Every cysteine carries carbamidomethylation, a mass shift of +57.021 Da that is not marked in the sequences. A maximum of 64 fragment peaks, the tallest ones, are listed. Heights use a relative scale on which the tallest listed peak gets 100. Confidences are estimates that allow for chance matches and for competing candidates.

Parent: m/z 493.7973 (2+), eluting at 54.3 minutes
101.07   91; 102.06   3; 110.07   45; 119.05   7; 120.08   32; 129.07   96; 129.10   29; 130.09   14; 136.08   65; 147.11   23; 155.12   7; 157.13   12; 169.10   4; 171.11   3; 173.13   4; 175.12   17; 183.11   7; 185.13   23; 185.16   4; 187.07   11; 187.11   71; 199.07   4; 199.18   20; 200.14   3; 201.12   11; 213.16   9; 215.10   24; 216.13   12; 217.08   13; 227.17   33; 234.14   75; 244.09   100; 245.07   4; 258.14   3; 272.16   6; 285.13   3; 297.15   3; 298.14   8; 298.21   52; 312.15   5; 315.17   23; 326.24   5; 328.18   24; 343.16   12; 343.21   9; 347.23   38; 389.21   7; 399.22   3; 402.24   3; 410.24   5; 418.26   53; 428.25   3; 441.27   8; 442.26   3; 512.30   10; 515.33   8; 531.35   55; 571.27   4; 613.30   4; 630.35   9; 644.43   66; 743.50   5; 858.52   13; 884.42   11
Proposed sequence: GADVLIALSK 0.99
Mass error: -0.8 ppm; Matched intensity: 77%; Bonds covered: 8 of 9; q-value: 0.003; Measured neutral mass: 985.580 Da; Order not shown by the fragments: G1-A2
Peak annotations: 101.07 is a2+; 129.07 is b2+; 129.10 is y1-H2O+; 130.09 is y1-NH3+; 147.11 is y1+; 157.13 is int IA-CO; 173.13 is int LS-CO; 183.11 is int LS-H2O; 185.13 is int IA; 185.16 is int VL-CO; 187.07 is int AD; 187.11 is int DV-CO; 199.18 is int LI-CO; 201.12 is int LS; 213.16 is int VL; 215.10 is int DV; 216.13 is y2-H2O+; 227.17 is int LI; 234.14 is y2+; 244.09 is b3+; 272.16 is int ALS; 298.21 is int LIA; 315.17 is a4+; 326.24 is int VLI; 328.18 is int DVL; 343.16 is b4+; 347.23 is y3+; 399.22 is int ADVL; 418.26 is y4+; 441.27 is int DVLI; 531.35 is y5+; 644.43 is y6+; 743.50 is y7+; 858.52 is y8+

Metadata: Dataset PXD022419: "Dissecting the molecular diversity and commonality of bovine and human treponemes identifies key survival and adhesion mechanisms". Recorded for this sample: material: cell pellet. Peptides were produced with trypsin as the protease. Measurements were performed with Q Exactive as the instrument.